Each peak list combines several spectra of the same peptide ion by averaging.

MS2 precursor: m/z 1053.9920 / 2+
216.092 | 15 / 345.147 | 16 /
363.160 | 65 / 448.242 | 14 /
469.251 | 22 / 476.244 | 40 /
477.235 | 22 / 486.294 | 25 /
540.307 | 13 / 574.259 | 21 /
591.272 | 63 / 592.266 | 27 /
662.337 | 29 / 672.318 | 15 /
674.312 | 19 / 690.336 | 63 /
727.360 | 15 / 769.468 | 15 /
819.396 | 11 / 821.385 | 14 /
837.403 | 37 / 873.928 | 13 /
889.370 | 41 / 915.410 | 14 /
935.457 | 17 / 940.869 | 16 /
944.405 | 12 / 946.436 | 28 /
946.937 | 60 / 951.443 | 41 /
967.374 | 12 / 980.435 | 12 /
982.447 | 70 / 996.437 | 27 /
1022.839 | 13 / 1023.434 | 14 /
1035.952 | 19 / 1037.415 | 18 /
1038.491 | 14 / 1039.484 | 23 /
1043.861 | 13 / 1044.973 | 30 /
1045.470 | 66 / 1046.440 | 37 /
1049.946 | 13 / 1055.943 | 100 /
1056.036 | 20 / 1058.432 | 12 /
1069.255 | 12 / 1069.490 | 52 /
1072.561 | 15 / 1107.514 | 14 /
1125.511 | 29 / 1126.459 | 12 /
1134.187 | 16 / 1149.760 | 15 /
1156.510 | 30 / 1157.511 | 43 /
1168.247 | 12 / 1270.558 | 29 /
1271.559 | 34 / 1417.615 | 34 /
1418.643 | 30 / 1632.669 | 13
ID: SQFIDVFNSSPDETAFFR 0.99
Chemical formula: C96H135N23O31
Bond coverage: 10 of 17
Stretches of unproven order: S1-Q2, P11-A15, F16-R18
Fragment annotation:
b2	216.092
b3-H2O	345.147
b3	363.160
y3	469.251
b4	476.244
b5	591.272
b5 M+1	592.266
a6	662.337
b6-H2O	672.318
b6	690.336
b7-H2O	819.396
b7	837.403
y16(2+)	946.436
y16(2+) M+1	946.937
b8	951.443
y8	982.447
b9	1038.491
precursor-H2O(2+)	1044.973
precursor-NH3(2+)	1045.470
y9	1069.490
b10-H2O	1107.514
b10	1125.511
y10	1156.510
y10 M+1	1157.511
y11	1270.558
y11 M+1	1271.559
y12	1417.615

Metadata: The biological source of the sample is Zea mays. Which fragmentation method? CID.